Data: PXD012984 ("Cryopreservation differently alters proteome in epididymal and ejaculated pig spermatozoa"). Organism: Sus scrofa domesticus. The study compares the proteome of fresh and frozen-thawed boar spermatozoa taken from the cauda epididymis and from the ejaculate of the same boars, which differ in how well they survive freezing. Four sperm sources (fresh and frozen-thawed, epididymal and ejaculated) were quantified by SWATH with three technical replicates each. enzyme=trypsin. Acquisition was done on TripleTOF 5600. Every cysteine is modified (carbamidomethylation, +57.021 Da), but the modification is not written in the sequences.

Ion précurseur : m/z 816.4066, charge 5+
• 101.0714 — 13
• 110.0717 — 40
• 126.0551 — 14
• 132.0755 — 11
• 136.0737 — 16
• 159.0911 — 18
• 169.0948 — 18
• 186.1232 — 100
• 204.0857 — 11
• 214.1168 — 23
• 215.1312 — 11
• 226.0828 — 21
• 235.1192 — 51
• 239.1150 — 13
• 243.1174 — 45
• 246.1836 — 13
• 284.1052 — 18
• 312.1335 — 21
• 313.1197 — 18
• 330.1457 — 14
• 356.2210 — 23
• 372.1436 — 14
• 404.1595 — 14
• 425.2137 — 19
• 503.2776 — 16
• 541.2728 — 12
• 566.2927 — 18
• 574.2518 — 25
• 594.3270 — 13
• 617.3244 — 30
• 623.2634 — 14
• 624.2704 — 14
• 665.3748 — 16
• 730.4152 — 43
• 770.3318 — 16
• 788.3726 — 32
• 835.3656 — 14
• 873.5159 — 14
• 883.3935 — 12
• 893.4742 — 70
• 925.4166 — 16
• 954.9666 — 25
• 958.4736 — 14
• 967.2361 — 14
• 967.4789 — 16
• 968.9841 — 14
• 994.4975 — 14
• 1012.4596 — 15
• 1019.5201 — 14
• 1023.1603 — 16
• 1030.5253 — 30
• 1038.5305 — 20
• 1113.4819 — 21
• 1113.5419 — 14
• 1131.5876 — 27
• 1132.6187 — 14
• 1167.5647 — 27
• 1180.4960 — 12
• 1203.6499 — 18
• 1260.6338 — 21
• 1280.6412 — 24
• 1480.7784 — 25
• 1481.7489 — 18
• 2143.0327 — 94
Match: NVNQSLLELHTLASDKGDPHLCDFLETHYLNEQVK
Match probability: 0.90
PTMs: only the fixed ones
Chemical formula: C178H277N49O59S
Error: +1.6 ppm
Matched intensity: 49%
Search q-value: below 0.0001
Order not shown by the fragments: N1-V2, N3-L9, H10-D18, P19-H20, L21-L25, E32-Q33, V34-K35
What each peak is:
- 101.0714: immonium Q
- 110.0717: immonium H
- 136.0737: immonium Y
- 186.1232: a2
- 214.1168: b2
- 235.1192: int(PH)
- 239.1150: int(HT)
- 246.1836: y2
- 356.2210: int(LLE)
- 503.2776: y4
- 566.2927: y9++
- 617.3244: y5
- 623.2634: int(PHLCD)
- 730.4152: y6
- 770.3318: int(PHLCDF)
- 893.4742: y7
- 954.9666: y15++
- 1023.1603: y26+++
- 1030.5253: y8
- 1131.5876: y9
- 1260.6338: y10
- 2143.0327: y17